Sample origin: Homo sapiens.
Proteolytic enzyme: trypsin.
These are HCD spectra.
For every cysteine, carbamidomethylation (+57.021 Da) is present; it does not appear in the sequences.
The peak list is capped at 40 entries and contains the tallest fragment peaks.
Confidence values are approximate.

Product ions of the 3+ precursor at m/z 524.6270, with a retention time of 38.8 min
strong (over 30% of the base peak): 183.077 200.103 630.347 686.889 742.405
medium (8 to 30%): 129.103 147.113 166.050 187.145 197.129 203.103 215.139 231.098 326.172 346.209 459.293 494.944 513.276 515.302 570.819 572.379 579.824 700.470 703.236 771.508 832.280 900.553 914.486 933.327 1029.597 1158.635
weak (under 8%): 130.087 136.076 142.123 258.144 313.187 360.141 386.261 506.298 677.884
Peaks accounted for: 129.103 = y1-H2O | 130.087 = y1-NH3 | 147.113 = y1 | 183.077 = b2-NH3 | 187.145 = IT-CO internal | 197.129 = IT-H2O internal | 200.103 = b2 | 203.103 = TE-CO internal | 215.139 = IT internal | 231.098 = TE internal | 258.144 = y2-NH3 | 313.187 = b3 | 346.209 = y3 | 360.141 = TEE internal | 386.261 = y7^2 | 459.293 = y4 | 506.298 = y9-H2O^2 | 515.302 = y9^2 | 570.819 = y10-H2O^2 | 572.379 = y5 | 579.824 = y10^2 | 630.347 = y11^2 | 677.884 = y12-H2O^2 | 686.889 = y12^2 | 700.470 = y6 | 742.405 = y13-NH3^2 | 771.508 = y7 | 900.553 = y8 | 1029.597 = y9 | 1158.635 = y10
Ranking:
1. AQITEEEAKLLAQK - very strong, 99%
Modified residues: none; Mass error: +1.6 ppm; Intensity explained: 84%; From protein: Merlin (NF2, P35240); Organism: Homo sapiens